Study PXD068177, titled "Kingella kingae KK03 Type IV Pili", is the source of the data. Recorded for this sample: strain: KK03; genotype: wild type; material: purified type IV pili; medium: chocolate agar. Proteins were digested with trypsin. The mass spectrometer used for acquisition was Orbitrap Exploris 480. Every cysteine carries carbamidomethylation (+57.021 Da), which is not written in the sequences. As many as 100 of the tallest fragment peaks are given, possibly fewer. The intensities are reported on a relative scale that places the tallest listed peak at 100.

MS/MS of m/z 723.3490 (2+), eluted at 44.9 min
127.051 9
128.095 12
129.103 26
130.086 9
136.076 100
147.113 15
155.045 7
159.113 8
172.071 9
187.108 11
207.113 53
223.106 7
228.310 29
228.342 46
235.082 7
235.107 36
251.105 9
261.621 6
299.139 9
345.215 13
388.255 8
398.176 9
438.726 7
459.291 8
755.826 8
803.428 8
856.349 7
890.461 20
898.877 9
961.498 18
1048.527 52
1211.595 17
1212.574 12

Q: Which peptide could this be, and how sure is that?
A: AYYSASDQTALQK (very strong, 99%)

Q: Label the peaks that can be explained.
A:
- 147.113: y1+
- 388.255: y3+
- 459.291: y4+
- 803.428: y7+
- 890.461: y8+
- 961.498: y9+
- 1048.527: y10+
- 1211.595: y11+
- 235.107: b2+
- 398.176: b3+
- 129.103: y1-H2O+
- 130.086: y1-NH3+
- 207.113: a2+
- 251.105: int YS
- 136.076: Imm-Y

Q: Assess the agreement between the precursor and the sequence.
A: From the calculated m/z, 723.3490, an error of 0.0 ppm follows.

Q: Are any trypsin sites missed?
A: None present.